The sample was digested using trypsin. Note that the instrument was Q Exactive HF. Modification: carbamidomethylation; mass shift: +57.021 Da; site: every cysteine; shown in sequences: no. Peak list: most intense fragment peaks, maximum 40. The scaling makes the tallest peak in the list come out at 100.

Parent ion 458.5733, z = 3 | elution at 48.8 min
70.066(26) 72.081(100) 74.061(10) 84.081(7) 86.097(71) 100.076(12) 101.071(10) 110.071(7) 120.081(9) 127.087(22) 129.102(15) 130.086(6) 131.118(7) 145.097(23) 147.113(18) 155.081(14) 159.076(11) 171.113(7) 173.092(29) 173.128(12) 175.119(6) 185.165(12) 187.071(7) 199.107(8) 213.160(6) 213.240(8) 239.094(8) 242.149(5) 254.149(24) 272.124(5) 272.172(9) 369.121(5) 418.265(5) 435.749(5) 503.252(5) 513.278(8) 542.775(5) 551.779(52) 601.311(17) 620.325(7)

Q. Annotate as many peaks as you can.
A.
- 147.113: y1 +K
- 74.061: y1++
- 418.265: y4 +GTL
- 620.325: y6 +SD
- 503.252: y9++ +TFH
- 551.779: y10++ +P
- 601.311: y11++ +V
- 173.092: b2 +AT
- 129.102: y1-H2O
- 130.086: y1-NH3
- 542.775: y10-H2O++
- 155.081: b2-H2O
- 254.149: b3-H2O
- 145.097: a2
- 159.076: int(GT)
- 171.113: int(PT-CO)
- 199.107: int(PT)
- 70.066: Imm-P
- 72.081: Imm-V
- 84.081: Imm-K-NH3
- 86.097: Imm-L/I
- 110.071: Imm-H
- 120.081: Imm-F

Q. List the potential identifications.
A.
1. ATVPTFHSDGTLK (prob. 99%)

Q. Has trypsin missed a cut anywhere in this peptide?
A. No.

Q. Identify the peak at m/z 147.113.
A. m/z 147.113 = y1; the last residue (K), charge 1+.